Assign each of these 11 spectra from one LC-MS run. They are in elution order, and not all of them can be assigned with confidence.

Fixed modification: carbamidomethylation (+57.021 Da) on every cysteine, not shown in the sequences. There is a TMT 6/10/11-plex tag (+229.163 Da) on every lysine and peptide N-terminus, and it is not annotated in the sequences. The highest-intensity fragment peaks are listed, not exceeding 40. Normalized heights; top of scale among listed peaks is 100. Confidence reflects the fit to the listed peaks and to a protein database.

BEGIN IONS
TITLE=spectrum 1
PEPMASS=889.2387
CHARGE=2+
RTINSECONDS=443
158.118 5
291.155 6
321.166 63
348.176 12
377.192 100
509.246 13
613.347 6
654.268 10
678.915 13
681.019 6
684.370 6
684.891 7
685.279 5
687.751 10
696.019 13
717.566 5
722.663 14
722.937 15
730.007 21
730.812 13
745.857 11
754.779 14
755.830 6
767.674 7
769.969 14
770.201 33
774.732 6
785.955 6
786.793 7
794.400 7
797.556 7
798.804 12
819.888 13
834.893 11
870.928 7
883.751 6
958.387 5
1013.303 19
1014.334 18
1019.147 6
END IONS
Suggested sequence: no peptide assigned

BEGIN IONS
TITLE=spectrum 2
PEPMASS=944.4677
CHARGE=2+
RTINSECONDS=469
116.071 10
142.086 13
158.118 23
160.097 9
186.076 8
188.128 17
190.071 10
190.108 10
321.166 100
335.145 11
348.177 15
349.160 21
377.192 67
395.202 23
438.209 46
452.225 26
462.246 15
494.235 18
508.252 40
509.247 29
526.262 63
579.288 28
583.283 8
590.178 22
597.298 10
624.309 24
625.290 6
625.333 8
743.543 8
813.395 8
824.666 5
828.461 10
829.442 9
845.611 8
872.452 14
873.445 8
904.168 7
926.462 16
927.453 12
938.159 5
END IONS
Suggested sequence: not identified

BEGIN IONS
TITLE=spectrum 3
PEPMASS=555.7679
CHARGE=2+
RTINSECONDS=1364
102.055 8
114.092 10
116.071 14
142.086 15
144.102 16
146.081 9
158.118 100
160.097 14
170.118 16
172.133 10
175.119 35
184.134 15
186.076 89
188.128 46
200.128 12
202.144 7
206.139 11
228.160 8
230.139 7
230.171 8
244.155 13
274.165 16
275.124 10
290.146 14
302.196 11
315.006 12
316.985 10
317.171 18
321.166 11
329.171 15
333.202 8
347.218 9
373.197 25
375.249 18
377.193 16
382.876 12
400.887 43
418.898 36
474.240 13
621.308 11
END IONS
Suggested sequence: DEFAEDR (0.30) / another sequence or form (0.70)
Fragment ions:
175.119  y1 +R
290.146  y2 +D
474.240  b2 +DE
621.308  b3 +F
102.055  Imm-E
230.171  tag ion

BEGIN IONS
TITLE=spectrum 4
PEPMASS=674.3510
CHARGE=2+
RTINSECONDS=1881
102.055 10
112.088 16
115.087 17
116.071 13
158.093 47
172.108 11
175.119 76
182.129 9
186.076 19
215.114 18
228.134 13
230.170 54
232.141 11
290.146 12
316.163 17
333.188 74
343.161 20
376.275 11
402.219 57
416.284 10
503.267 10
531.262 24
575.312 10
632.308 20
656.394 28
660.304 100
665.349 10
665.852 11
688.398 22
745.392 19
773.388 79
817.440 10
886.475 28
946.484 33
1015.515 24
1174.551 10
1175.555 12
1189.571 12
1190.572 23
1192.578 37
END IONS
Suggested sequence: GDEEIIETGR (0.99)
Fragment ions:
175.119  y1 +R
232.141  y2 +G
333.188  y3 +T
575.312  y5 +IE
688.398  y6 +I
817.440  y7 +E
946.484  y8 +E
402.219  b2 +GD
531.262  b3 +E
660.304  b4 +E
773.388  b5 +I
886.475  b6 +I
1015.515  b7 +E
158.093  y1-17
215.114  y2-17
316.163  y3-17
503.267  a3
632.308  a4
745.392  a5
665.349  prec-18(2+)
102.055  Imm-E
112.088  Imm-R-17
230.170  tag ion
665.852  prec-18(2+) isotope

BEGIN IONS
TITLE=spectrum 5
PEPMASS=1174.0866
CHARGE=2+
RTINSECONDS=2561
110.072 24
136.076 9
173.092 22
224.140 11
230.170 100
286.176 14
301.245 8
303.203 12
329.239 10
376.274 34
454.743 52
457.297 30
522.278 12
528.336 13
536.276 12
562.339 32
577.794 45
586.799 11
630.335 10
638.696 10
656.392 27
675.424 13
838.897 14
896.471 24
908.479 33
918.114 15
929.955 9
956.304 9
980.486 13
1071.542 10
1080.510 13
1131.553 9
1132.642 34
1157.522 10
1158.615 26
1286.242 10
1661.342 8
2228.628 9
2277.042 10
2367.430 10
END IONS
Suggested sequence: no reliable match

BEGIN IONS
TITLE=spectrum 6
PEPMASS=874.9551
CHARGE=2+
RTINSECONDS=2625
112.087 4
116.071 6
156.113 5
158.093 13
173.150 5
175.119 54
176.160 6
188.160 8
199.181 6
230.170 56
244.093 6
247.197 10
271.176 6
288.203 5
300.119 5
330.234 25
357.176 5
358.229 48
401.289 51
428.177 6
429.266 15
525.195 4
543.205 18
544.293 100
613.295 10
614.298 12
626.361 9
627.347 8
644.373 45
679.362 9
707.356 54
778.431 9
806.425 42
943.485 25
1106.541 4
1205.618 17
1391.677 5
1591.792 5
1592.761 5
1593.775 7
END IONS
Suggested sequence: QADYVPSDQDLLR (0.99)
Fragment ions:
175.119  y1 +R
288.203  y2 +L
401.289  y3 +L
644.373  y5 +QD
943.485  y8 +PSD
1205.618  y10 +YV
1391.677  y12 +AD
358.229  b1 +Q
429.266  b2 +A
544.293  b3 +D
707.356  b4 +Y
806.425  b5 +V
158.093  y1-17
271.176  y2-17
626.361  y5-18
627.347  y5-17
330.234  a1
679.362  a4
778.431  a5
244.093  DQ internal
300.119  PSD internal
357.176  QDL internal
428.177  PSDQ internal
543.205  PSDQD internal
112.087  Imm-R-17
230.170  tag ion

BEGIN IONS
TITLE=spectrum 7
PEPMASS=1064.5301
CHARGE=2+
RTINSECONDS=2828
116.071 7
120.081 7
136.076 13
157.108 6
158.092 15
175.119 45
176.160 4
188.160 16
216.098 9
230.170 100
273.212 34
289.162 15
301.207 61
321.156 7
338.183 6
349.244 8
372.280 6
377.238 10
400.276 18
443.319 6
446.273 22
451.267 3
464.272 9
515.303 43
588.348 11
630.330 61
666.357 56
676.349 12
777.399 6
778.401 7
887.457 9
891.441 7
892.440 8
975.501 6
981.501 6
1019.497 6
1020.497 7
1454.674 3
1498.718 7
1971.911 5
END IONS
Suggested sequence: AVDDFNQQSLDTNLYR (0.99)
Fragment ions:
175.119  y1 +R
338.183  y2 +Y
451.267  y3 +L
666.357  y5 +TN
981.501  y8 +SLD
1498.718  y12
301.207  b1 +A
400.276  b2 +V
515.303  b3 +D
630.330  b4 +D
777.399  b5 +F
891.441  b6 +N
1019.497  b7 +Q
157.108  y1-18
158.092  y1-17
321.156  y2-17
273.212  a1
372.280  a2
216.098  QS internal
120.081  Imm-F
136.076  Imm-Y
230.170  tag ion
1020.497  b7 isotope
Likely co-fragmented peptide: FSPDGELYASGSEDGTLR/2 at m/z 1065.51, with y4 446.273, b2 464.272, b4 676.349, b7 975.501, y14 1454.674

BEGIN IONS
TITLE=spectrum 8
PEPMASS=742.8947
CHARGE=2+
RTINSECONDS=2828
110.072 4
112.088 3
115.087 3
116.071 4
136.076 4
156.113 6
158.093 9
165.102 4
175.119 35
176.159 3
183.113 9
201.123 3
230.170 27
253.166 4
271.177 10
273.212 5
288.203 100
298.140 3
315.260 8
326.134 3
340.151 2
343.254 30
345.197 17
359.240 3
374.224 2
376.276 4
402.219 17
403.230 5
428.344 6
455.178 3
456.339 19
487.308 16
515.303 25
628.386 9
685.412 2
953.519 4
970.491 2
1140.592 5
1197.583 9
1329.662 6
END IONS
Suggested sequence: DGLCM[Oxidation]SLSK (0.35) / another sequence or form (0.65)
Fragment ions:
376.276  y1 +K
970.491  y6
1140.592  y8 +GL
345.197  b1 +D
402.219  b2 +G
515.303  b3 +L
374.224  a2
487.308  a3
230.170  tag ion

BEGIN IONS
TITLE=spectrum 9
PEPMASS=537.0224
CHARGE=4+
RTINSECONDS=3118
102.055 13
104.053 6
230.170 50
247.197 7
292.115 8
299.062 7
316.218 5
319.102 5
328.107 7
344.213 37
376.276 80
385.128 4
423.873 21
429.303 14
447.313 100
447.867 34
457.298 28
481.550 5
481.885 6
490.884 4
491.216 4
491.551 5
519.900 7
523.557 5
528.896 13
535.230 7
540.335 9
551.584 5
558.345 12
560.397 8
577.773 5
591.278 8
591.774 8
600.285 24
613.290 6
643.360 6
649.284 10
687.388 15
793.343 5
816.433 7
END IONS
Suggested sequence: unassigned

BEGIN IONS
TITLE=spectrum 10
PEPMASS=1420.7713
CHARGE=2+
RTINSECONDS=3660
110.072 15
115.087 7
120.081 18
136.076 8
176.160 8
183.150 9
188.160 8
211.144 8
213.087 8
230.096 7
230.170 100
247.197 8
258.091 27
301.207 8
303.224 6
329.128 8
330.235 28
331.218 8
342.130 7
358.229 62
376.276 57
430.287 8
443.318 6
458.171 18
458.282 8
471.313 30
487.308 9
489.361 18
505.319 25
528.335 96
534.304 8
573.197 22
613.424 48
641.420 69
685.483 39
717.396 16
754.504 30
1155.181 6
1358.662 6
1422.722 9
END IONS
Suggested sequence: QLGIIPLLDPEDVFTENPDEK (0.90)
Fragment ions:
376.276  y1 +K
505.319  y2 +E
717.396  y4 +PD
358.229  b1 +Q
471.313  b2 +L
528.335  b3 +G
641.420  b4 +I
754.504  b5 +I
487.308  y2-18
330.235  a1
443.318  a2
613.424  a4
183.150  IP-28 internal
211.144  IP internal
213.087  DP internal
342.130  DPE internal
120.081  Imm-F
230.170  tag ion

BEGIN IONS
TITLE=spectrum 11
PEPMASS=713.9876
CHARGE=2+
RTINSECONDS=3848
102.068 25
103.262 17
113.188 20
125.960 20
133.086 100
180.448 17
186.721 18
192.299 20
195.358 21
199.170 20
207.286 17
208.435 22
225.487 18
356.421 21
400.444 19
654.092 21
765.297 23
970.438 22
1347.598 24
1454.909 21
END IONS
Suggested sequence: unassigned

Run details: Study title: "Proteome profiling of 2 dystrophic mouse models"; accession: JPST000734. The specimen is from Mus musculus. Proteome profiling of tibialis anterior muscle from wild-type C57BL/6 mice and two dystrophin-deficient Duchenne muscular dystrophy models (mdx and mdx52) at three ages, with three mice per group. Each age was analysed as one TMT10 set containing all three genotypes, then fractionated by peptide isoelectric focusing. The sample: strain: C57BL/6 background; material: tibialis anterior muscle; health: mixed: healthy and Duchenne muscular dystrophy models; time: 80 weeks of age; multiplexed genotypes: wild type, mdx, mdx52 (3 mice each); fraction: IEF fraction 07. The proteins were cleaved with trypsin. Instrument: Q Exactive; fragmentation: HCD.